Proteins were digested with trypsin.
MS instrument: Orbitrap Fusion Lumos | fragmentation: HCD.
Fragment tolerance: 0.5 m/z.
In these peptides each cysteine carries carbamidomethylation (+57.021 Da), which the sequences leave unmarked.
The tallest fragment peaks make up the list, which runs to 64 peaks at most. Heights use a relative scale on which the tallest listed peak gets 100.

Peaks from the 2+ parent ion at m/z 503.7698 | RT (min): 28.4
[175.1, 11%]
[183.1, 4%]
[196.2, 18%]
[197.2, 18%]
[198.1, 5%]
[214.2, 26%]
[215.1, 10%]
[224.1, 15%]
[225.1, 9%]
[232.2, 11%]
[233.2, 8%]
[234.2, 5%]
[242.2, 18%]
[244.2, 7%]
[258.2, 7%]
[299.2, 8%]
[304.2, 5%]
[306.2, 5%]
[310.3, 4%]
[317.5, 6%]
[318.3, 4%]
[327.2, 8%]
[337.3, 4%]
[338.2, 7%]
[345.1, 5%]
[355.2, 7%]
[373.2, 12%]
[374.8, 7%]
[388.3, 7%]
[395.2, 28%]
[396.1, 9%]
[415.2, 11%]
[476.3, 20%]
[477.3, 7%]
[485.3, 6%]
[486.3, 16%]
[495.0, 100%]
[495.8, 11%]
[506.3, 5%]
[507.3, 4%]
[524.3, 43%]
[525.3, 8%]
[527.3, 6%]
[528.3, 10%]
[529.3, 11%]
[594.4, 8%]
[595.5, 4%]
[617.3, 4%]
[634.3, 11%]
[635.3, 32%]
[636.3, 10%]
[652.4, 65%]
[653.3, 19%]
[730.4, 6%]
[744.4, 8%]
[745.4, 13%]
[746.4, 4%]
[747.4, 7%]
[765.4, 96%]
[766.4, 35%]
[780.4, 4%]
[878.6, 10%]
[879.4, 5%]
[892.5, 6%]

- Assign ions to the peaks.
  175.1 is y1, 214.2 is a2 or y2-18, 224.1 is b2-18, 232.2 is y2, 242.2 is b2, 327.2 is a3, 337.3 is b3-18, 338.2 is b3-17, 355.2 is b3, 395.2 is y3, 396.1 is y3+i, 495.0 is prec-18^2, 506.3 is y4-18, 524.3 is y4, 525.3 is y4+i, 594.4 is b5-18, 634.3 is y5-18, 635.3 is y5-17, 636.3 is y5-17+i, 652.4 is y5, 653.3 is y5+i, 765.4 is y6, 766.4 is y6+i, 878.6 is y7, 879.4 is y7+i

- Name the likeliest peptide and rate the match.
  QLLQEYGR, firm, 99%